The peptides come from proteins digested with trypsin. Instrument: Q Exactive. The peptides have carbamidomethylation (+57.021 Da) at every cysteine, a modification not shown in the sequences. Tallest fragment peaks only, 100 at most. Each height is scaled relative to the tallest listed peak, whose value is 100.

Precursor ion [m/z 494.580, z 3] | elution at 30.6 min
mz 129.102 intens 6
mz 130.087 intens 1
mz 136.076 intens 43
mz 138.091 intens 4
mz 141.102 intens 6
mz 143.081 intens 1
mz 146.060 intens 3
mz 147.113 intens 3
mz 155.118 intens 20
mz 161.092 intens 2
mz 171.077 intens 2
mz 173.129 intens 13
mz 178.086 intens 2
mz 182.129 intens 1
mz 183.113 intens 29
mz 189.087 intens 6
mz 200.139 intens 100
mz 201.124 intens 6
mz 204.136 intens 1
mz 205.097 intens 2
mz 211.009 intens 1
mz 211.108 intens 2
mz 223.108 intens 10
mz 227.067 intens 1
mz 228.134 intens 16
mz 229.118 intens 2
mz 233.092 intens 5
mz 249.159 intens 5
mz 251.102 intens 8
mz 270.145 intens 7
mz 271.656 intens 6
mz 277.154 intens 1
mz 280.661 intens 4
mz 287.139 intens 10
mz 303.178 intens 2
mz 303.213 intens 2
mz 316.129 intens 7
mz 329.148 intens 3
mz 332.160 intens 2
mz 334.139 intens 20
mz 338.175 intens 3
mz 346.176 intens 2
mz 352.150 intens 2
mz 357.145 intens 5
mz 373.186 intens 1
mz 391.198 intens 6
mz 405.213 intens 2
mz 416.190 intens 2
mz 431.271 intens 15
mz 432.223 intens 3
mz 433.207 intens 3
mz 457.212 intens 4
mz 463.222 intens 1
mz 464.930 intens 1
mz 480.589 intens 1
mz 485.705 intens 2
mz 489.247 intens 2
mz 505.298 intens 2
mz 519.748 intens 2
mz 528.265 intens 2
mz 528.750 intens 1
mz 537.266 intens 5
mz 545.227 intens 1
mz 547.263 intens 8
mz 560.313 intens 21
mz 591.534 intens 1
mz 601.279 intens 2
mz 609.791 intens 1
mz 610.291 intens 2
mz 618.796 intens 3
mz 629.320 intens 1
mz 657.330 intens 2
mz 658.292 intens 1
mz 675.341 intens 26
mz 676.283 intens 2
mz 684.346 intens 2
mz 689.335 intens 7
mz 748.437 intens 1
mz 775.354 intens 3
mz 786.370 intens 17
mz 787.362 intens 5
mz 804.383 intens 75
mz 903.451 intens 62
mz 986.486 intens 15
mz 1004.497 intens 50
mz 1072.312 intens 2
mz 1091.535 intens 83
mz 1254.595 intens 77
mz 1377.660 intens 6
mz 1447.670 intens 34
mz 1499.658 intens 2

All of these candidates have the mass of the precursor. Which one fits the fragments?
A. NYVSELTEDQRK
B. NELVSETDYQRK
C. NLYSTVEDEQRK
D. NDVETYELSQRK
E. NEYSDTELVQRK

C, that is, NLYSTVEDEQRK.

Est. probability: 0.99
Annotation:
  147.113 y_1
  303.213 y_2
  431.271 y_3
  560.313 y_4
  280.661 y_4++
  675.341 y_5
  338.175 y_5++
  804.383 y_6
  903.451 y_7
  1004.497 y_8
  1091.535 y_9
  1254.595 y_10
  684.346 y_11++
  228.134 b_2
  391.198 b_3
  129.102 y_1-H2O
  130.087 y_1-NH3
  271.656 y_4-H2O++
  657.330 y_5-H2O
  786.370 y_6-H2O
  787.362 y_6-NH3
  986.486 y_8-H2O
  537.266 y_9-H2O++
  618.796 y_10-H2O++
  211.108 b_2-NH3
  373.186 b_3-H2O
  200.139 a_2
  161.092 int(ST-CO)
  171.077 int(ST-H2O)
  173.129 int(TV-CO)
  183.113 int(TV-H2O)
  189.087 int(ST)
  201.124 int(TV)
  223.108 int(YS-CO)
  229.118 int(VE)
  233.092 int(YS-H2O)
  249.159 int(LY-CO)
  251.102 int(YS)
  277.154 int(LY)
  334.139 int(YST-H2O)
  352.150 int(YST)
  136.076 immonium Y